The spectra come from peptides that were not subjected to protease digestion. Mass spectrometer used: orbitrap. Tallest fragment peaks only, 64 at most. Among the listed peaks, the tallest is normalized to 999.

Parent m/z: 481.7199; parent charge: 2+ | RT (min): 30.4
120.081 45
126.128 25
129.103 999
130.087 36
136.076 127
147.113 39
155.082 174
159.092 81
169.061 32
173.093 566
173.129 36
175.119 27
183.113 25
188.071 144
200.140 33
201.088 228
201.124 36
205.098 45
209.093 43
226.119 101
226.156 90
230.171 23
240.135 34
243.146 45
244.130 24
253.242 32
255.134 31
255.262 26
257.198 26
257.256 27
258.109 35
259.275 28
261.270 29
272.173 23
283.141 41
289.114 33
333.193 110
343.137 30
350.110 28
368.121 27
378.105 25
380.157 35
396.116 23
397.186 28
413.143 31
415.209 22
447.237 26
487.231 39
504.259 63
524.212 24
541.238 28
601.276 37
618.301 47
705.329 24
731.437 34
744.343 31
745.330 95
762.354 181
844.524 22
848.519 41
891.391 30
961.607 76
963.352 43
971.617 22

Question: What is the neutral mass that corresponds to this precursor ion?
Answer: That works out to 961.425 Da: (m/z − 1.00728) × 2.

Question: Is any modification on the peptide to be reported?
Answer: Modifications to report: none.

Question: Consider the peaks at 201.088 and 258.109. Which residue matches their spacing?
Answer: Gap 57.021: glycine (G), residue mass 57.021.

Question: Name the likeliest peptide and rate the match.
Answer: AEGSNGNKW [0.99]

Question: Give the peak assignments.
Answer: Imm-W at 159.092 | a2 at 173.093 | b2 at 201.088 | y1 at 205.098 | b3 at 258.109 | y2 at 333.193 | y3 at 447.237 | y4-17 at 487.231 | y4 at 504.259 | y5-17 at 601.276 | y5 at 618.301 | y6 at 705.329 | y7-18 at 744.343 | y7-17 at 745.330 | y7 at 762.354 | y8 at 891.391

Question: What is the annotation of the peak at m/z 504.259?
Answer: The ion y4 gives the peak at m/z 504.259; it corresponds to the last 4 residues (GNKW), charge 1+.

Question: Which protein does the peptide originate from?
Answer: Fibronectin type-III domain-containing protein 3A (FNDC3A, Q9Y2H6), residues 604 to 612.

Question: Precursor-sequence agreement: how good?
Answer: -0.1 ppm, based on a calculated m/z of 481.7200.

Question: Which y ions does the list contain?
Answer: y1, y2, y3, y4, y5, y6, y7 and y8.